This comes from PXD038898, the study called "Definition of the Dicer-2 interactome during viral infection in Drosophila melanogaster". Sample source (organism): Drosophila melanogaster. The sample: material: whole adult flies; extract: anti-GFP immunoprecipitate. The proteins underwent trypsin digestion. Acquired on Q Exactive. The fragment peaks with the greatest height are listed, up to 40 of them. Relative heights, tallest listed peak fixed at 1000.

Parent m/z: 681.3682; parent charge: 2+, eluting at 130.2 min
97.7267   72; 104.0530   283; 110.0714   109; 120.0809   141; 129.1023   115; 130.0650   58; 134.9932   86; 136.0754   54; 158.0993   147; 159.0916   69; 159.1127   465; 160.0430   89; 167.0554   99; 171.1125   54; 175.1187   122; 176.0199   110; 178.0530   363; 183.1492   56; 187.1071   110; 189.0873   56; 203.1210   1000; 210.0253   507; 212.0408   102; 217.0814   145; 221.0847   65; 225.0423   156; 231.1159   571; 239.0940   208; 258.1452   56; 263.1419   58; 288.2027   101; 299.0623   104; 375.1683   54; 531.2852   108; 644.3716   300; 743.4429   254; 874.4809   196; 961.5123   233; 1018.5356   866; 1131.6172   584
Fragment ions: y1 at 175.1187; y2 at 288.2027; y4 at 531.2852; y5 at 644.3716; y6 at 743.4429; y7 at 874.4809; y8 at 961.5123; y9 at 1018.5356; y10 at 1131.6172; b2 at 231.1159; a2 at 203.1210; IG internal at 171.1125; IGS internal at 258.1452; GSMV internal at 375.1683; imm M at 104.0530
Potential peptides:
- MVIGSMVLNELR - 0.99
Chemical formula: C58H104N16O17S2
Explained intensity: 57%
Cleavages seen: 9 of 11
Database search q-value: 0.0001